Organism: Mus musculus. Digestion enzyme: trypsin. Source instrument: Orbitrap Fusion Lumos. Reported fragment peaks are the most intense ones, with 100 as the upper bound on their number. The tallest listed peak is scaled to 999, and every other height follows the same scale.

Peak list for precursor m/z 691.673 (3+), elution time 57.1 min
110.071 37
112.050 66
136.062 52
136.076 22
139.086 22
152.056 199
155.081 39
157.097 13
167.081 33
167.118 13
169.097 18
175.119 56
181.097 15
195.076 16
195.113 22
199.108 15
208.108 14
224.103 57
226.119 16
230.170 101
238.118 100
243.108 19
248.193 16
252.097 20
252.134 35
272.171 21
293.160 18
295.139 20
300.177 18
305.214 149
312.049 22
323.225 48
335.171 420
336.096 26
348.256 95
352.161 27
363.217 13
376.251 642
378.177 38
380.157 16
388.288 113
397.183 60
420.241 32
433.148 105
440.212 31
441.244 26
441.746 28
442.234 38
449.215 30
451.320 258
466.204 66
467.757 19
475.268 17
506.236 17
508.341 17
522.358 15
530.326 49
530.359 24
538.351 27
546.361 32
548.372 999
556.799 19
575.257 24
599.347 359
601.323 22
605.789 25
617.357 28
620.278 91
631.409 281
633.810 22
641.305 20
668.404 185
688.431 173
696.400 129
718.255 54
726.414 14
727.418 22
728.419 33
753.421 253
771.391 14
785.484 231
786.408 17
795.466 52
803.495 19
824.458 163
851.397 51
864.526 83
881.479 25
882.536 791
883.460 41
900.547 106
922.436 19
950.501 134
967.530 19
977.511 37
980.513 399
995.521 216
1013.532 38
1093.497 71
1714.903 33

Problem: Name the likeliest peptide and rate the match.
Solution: [TMTpro]-APGS[Phospho]PGAGNPPGT[Phospho]PK[TMTpro] 99%

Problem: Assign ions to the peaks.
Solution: 155.081 internal PG | 167.118 internal PP-CO | 195.113 internal PP | 226.119 internal PGA | 243.108 internal AGN | 252.134 internal PPG | 305.214 tag ion | 336.096 internal PGT[Phospho] | 348.256 a(1) | 376.251 b(1) | 397.183 internal PGAGN | 433.148 internal PPGT[Phospho] | 442.234 y(5)++ | 451.320 y(1) | 530.326 b(3) | 530.359 y(2)-H2O | 548.372 y(2) | 599.347 b(4)-H3PO4 | 631.409 y(3)-H3PO4 | 688.431 y(4)-H3PO4 | 696.400 b(5)-H3PO4 | 753.421 b(6)-H3PO4 | 785.484 y(5)-H3PO4 | 786.408 y(4) | 824.458 b(7)-H3PO4 | 851.397 b(6) | 881.479 b(8)-H3PO4 | 882.536 y(6)-H3PO4 | 883.460 y(5) | 922.436 b(7) | 980.513 y(6) | 995.521 b(9)-H3PO4 | 1093.497 b(9)